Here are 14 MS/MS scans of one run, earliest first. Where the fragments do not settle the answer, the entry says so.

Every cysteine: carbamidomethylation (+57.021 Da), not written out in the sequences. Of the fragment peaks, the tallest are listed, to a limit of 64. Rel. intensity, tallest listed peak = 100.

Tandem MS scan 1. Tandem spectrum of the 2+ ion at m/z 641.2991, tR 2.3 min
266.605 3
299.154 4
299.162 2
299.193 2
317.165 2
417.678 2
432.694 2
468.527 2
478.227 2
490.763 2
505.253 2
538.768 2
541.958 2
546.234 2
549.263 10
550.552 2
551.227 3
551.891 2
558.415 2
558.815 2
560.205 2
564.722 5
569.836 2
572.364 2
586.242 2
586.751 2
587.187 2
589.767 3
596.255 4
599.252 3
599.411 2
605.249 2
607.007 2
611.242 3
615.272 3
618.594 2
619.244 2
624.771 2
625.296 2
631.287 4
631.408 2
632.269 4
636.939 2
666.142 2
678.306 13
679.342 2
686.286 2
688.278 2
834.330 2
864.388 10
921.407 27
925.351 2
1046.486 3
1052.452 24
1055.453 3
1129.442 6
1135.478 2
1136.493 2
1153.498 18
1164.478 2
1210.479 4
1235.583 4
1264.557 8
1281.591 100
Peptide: unknown

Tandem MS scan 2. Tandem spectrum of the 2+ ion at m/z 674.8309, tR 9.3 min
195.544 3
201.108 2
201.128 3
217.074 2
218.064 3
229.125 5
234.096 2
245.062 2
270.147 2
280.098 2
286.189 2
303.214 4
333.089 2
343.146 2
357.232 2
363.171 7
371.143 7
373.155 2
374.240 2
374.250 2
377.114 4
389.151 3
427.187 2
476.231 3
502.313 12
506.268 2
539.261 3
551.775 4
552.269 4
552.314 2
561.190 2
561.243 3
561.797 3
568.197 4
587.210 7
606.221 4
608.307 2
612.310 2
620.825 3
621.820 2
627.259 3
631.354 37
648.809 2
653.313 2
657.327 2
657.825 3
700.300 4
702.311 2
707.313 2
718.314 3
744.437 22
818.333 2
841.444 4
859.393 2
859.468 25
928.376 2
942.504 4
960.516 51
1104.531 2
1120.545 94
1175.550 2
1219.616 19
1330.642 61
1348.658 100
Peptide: EVCTDLEQAKR - 99%
Explained intensity: 71% | Bonds covered: 9 of 10
Interpreted peaks: y2 303.214, y3 374.250, y4 502.313, y5 631.354, y6 744.437, y7 859.468, y8 960.516, y9 1120.545, y10 1219.616, b3 389.151, b6 718.314, y2-NH3 286.189, y8-H2O 942.504, y9-H2O(2+) 551.775, y9-NH3(2+) 552.269, b3-H2O 371.143, b5-H2O 587.210, b6-H2O 700.300, precursor 1348.658, internal CTD 377.114

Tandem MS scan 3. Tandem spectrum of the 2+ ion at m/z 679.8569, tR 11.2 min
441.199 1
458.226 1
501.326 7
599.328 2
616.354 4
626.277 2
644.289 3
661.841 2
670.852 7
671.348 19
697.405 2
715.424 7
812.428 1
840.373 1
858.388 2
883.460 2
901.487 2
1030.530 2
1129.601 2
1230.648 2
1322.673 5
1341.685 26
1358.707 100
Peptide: QKEDEIDRGLR - 90%
Explained intensity: 71% | Bonds covered: 3 of 10
Interpreted peaks: y4 501.326, y5 616.354, y10 1230.648, b7 858.388, y5-NH3 599.328, b7-H2O 840.373, precursor-H2O(2+) 670.852, precursor-NH3(2+) 671.348, precursor 1358.707

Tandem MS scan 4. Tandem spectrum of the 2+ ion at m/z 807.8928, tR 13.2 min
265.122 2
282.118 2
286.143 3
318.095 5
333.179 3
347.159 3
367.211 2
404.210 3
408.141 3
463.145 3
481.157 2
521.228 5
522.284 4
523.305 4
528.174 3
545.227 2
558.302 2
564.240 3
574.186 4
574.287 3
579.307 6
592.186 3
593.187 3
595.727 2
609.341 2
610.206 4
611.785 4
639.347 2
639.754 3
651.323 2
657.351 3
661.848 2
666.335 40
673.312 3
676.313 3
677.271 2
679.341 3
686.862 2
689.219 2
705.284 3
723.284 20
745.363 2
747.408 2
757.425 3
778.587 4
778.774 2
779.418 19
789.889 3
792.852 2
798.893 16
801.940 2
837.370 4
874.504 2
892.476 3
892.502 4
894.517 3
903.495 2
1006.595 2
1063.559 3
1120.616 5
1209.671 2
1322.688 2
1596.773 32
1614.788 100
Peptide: EYDSDIIISGHTHK - 99%
Explained intensity: 62% | Bonds covered: 9 of 13 | Species: Plasmodium berghei
Interpreted peaks: y4 522.284, y5 579.307, y6 666.335, y7 779.418, y8 892.502, y10 1120.616, y12 1322.688, y12(2+) 661.848, b3 408.141, b5 610.206, b6 723.284, y3-H2O 367.211, y8-H2O 874.504, b5-H2O 592.186, b6-H2O 705.284, a2 265.122, precursor-H2O(2+) 798.893, precursor 1614.788, internal DSD 318.095, internal YDSD 481.157

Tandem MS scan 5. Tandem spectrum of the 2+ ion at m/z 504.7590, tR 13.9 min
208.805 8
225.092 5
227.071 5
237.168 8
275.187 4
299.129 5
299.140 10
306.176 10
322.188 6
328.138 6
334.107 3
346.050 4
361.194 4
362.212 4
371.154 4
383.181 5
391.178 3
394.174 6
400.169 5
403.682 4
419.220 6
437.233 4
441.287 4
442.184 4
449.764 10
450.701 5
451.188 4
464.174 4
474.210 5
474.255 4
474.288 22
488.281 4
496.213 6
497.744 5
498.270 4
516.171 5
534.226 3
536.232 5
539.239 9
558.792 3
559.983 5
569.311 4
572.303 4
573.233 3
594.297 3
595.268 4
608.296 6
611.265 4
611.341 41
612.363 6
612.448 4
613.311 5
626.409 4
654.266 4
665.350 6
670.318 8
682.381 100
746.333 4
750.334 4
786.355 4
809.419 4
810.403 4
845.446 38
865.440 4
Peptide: YYAHIWR - 98%
Explained intensity: 49% | Bonds covered: 5 of 6
Interpreted peaks: y2 361.194, y3 474.288, y4 611.341, y4(2+) 306.176, y5 682.381, y6 845.446, y5-NH3 665.350, a2 299.140, internal AHI 322.188, internal HIW 437.233

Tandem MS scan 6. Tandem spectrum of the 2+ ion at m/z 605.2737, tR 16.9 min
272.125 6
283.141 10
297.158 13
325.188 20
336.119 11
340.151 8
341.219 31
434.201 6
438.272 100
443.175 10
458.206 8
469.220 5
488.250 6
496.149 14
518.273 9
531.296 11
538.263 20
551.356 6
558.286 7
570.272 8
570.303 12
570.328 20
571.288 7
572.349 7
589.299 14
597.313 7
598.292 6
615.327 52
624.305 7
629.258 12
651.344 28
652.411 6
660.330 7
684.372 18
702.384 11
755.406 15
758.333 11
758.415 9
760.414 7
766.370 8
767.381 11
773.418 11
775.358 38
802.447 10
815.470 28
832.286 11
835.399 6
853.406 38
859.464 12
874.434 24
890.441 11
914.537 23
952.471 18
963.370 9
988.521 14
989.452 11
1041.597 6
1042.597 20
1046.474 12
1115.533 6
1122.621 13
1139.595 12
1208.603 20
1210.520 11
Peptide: YGDVCPANWK - 99%
Explained intensity: 18% | Bonds covered: 6 of 9 | Species: Plasmodium berghei
Interpreted peaks: y4 518.273, y5 615.327, y6 775.358, y7 874.434, y8 989.452, y9 1046.474, b3 336.119, y6-NH3 758.333
Probably co-isolated: APQVYTIPPPK (2+, m/z 605.85): b3 297.158, y3 341.219, y4 438.272, y5 551.356, b7 773.418, y7 815.470, y8 914.537, y9 1042.597

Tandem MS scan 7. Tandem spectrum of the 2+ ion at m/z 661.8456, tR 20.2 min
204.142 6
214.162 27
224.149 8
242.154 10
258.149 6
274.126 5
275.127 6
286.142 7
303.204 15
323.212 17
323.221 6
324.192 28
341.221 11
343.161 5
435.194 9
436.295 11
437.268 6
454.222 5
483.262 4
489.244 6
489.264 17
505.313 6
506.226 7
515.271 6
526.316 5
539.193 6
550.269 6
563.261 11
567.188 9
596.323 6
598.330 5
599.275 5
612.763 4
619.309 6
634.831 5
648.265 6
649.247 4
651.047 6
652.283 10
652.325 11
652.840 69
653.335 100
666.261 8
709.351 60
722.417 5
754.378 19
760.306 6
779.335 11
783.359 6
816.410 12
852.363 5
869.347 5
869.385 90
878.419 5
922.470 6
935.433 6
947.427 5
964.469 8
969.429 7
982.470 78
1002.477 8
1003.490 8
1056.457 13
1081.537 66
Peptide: QIVLCGYGEVGK - 99%
Explained intensity: 69% | Bonds covered: 7 of 11
Interpreted peaks: y3 303.204, y5 489.264, y6 652.325, y7 709.351, y8 869.385, y8(2+) 435.194, y9 982.470, y10 1081.537, b2 242.154, b3 341.221, y8-NH3 852.363, y9-H2O 964.469, b3-H2O 323.212, b3-NH3 324.192, b4-H2O 436.295, b4-NH3 437.268, b5-H2O 596.323, b7-H2O 816.410, b9-H2O 1002.477, precursor-H2O(2+) 652.840, precursor-NH3(2+) 653.335, internal GEV 286.142, internal GEVG 343.161

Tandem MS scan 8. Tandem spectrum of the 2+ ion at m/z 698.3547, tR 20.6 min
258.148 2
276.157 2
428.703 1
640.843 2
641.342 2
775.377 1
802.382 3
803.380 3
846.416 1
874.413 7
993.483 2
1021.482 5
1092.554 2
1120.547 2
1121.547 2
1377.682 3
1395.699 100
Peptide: DRLEGMTAFVEK - 90%
Explained intensity: 96% | Bonds covered: 5 of 11
Interpreted peaks: y2 276.157, y11(2+) 640.843, b7 803.380, b8 874.413, b9 1021.482, b10 1120.547, y2-H2O 258.148, y9-H2O 993.483, b8-H2O(2+) 428.703, a7 775.377, a8 846.416, a10 1092.554, precursor 1395.699, y11(2+) 13C 641.342, b10 13C 1121.547

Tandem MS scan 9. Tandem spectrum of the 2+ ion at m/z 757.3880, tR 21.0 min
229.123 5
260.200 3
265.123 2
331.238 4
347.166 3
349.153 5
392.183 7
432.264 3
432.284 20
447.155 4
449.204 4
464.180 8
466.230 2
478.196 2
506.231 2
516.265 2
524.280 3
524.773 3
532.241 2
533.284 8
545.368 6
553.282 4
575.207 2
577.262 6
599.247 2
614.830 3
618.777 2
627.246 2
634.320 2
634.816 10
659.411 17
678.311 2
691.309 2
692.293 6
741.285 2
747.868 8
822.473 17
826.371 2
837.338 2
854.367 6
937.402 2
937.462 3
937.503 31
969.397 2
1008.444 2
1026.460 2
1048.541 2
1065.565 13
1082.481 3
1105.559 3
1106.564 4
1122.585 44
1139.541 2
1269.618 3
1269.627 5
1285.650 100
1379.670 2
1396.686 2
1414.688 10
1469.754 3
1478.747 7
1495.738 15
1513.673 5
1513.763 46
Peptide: VEYGQDYNITAIK - 99%
Explained intensity: 78% | Bonds covered: 11 of 12 | Species: Plasmodium berghei
Interpreted peaks: y2 260.200, y3 331.238, y4 432.284, y5 545.368, y6 659.411, y7 822.473, y8 937.503, y9 1065.565, y9(2+) 533.284, y10 1122.585, y11 1285.650, y12 1414.688, b3 392.183, b4 449.204, b5 577.262, b6 692.293, b8 969.397, b9 1082.481, y9-NH3 1048.541, y9-H2O(2+) 524.280, y9-NH3(2+) 524.773, y10-NH3 1105.559, y10-NH3(2+) 553.282, y11-H2O(2+) 634.320, y11-NH3(2+) 634.816, y12-H2O 1396.686, b7-H2O 837.338, precursor 1513.763, internal YGQ 349.153, internal YGQD 464.180, internal EYGQ 478.196, y10-NH3 13C 1106.564

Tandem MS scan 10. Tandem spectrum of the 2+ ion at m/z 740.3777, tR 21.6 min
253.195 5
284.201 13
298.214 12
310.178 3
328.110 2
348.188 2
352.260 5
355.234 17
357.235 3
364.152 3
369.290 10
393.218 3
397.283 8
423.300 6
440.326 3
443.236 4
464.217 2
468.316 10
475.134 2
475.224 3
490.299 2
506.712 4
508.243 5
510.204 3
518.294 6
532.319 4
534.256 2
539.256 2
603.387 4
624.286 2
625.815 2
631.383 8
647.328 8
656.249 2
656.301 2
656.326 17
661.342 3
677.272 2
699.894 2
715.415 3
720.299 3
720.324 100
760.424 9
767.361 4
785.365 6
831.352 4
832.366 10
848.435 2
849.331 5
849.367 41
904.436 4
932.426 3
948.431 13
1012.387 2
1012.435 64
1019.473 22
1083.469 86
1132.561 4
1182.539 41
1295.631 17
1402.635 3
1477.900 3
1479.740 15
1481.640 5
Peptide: IAIVAYEPDDM[+15.9949]VK - 99%
Explained intensity: 78% | Bonds covered: 8 of 12
Interpreted peaks: y3 393.218, y4 508.243, y6 720.324, y7 849.367, y8 1012.435, y8(2+) 506.712, y9 1083.469, y10 1182.539, y11 1295.631, b3 298.214, b4 397.283, b5 468.316, b6 631.383, b7 760.424, y6-CH4SO 656.326, y7-CH4SO 785.365, y7-H2O 831.352, y8-CH4SO 948.431, y9-CH4SO 1019.473, a4 369.290, a5 440.326, a6 603.387, precursor 1479.740, internal AIVA 355.234, internal AYE 364.152

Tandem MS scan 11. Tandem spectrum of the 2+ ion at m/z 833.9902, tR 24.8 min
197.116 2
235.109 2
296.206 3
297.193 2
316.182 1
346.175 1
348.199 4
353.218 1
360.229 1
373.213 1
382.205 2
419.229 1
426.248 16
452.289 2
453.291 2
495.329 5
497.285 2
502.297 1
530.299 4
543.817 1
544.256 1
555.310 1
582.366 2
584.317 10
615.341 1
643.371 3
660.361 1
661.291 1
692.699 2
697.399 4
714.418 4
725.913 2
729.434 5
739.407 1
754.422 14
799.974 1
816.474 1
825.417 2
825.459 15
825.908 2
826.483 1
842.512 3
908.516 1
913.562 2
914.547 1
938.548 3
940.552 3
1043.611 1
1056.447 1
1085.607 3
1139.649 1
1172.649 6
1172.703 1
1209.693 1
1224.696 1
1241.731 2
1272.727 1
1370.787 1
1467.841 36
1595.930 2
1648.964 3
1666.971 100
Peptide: AKPVVSFIAGLSAPPGR - 99%
Explained intensity: 80% | Bonds covered: 12 of 16
Interpreted peaks: y4 426.248, y5 497.285, y6 584.317, y7 697.399, y8 754.422, y9 825.459, y10 938.548, y11 1085.607, y12 1172.649, y14 1370.787, y15 1467.841, y16 1595.930, b3 297.193, b5 495.329, b6 582.366, b7 729.434, b8 842.512, b9 913.562, b13 1241.731, y15-NH3(2+) 725.913, b13-NH3 1224.696, precursor 1666.971, internal SF 235.109, internal SFIA 419.229, internal PVVSF 530.299

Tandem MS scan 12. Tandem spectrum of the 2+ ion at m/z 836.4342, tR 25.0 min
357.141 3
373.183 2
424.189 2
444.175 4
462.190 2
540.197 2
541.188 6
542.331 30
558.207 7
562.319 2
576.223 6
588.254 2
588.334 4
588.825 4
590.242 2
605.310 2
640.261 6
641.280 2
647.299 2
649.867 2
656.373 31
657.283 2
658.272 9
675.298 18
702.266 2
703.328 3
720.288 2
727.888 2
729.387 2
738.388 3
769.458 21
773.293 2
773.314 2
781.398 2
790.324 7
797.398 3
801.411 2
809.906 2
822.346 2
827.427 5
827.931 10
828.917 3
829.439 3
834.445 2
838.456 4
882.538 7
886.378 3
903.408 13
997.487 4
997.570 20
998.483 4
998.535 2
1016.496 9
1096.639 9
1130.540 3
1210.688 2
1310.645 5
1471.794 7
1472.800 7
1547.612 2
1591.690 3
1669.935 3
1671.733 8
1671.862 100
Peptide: AESSSNVDIINPNAIK - 99%
Explained intensity: 76% | Bonds covered: 8 of 15
Interpreted peaks: y5 542.331, y6 656.373, y7 769.458, y8 882.538, y9 997.570, y10 1096.639, y11 1210.688, y14 1471.794, b5 462.190, b6 576.223, b7 675.298, b8 790.324, b9 903.408, b10 1016.496, b11 1130.540, y14-NH3(2+) 727.888, b4-H2O 357.141, b5-H2O 444.175, b7-H2O 657.283, b7-NH3 658.272, b8-NH3 773.293, b9-NH3 886.378, b10-H2O 998.483, a7 647.299, precursor-H2O(2+) 827.427, precursor-NH3(2+) 827.931, precursor 1671.862, y14 13C 1472.800

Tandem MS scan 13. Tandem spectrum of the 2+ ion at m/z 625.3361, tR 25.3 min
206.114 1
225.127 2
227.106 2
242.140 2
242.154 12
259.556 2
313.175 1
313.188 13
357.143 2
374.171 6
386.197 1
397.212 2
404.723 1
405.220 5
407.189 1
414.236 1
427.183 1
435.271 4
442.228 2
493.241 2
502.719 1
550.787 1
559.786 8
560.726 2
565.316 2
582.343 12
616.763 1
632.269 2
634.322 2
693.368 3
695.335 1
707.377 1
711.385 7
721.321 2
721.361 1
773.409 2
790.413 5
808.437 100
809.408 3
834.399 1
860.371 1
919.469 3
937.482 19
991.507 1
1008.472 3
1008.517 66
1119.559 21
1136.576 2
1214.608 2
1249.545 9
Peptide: LQAEPEFFIR - 99%
Explained intensity: 83% | Bonds covered: 7 of 9 | Species: Plasmodium berghei
Interpreted peaks: y3 435.271, y4 582.343, y5 711.385, y6 808.437, y6(2+) 404.723, y7 937.482, y8 1008.517, y9 1136.576, b2 242.154, b3 313.188, b4 442.228, y4-NH3 565.316, y5-H2O 693.368, y7-H2O 919.469, y9-NH3 1119.559, y9-H2O(2+) 559.786, b2-NH3 225.127, a4 414.236, internal PEF 374.171, internal AEPE 427.183, internal PEFFI 634.322

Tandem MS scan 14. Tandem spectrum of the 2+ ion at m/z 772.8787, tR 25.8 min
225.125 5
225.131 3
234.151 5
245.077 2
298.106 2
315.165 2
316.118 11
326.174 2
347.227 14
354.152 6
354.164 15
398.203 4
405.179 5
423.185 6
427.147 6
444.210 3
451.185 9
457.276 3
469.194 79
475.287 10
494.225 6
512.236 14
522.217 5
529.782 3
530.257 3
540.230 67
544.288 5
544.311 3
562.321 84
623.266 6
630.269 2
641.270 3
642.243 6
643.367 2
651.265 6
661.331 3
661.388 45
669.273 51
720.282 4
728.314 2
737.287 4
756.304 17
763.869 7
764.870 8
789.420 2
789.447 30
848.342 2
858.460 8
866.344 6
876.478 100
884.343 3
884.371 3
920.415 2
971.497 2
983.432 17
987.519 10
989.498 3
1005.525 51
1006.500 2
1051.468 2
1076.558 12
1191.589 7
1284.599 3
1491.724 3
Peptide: [-17.0265]-QLEDAESQVSQLSK - 99%
Explained intensity: 83% | Bonds covered: 10 of 13
Interpreted peaks: y3 347.227, y4 475.287, y5 562.321, y6 661.388, y7 789.447, y8 876.478, y9 1005.525, y10 1076.558, y11 1191.589, b2 225.125, b3 354.164, b4 469.194, b5 540.230, b6 669.273, b7 756.304, b8 884.371, b9 983.432, y4-H2O 457.276, y5-H2O 544.311, y9-H2O 987.519, y10-H2O(2+) 529.782, b4-H2O 451.185, b5-H2O 522.217, b6-H2O 651.265, a3 326.174, a5 512.236, a7 728.314, precursor-H2O(2+) 763.869, internal ED 245.077, internal SQV 315.165, internal ESQV 444.210

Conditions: Digested with trypsin. The mass spectrometer used for acquisition was timsTOF Pro.